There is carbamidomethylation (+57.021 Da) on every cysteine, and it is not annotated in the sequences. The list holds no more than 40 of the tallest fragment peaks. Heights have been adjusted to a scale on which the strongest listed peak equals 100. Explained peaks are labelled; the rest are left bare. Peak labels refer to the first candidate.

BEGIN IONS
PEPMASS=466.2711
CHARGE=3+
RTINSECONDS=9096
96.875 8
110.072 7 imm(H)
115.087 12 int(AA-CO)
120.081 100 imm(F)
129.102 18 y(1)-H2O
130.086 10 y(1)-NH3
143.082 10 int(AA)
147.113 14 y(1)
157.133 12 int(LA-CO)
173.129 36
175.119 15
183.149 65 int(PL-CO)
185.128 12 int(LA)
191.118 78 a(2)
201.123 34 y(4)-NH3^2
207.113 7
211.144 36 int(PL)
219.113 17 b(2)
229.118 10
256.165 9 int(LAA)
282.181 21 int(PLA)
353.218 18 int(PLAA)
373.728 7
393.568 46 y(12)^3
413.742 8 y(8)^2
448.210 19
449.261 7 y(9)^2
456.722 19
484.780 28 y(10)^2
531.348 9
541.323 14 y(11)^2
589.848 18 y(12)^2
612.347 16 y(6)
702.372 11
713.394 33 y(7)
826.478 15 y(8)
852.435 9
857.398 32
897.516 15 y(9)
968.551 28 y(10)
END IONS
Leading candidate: AFPLAAITGHGTLK, secure, 99%
PTMs: none
Calculated mass: 1395.7874 Da
Share of listed intensity explained: 79%
Bonds covered: 8 of 13
Neutral mass: 1395.791 Da
Residues the ladder does not order: A1-F2, G9-L13

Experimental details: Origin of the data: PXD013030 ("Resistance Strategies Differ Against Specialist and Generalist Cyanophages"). Sample conditions: organism: Synechococcus; treatment: cyanophage infection. The digest was prepared with trypsin. MS2 spectra: HCD, acquired on Q Exactive.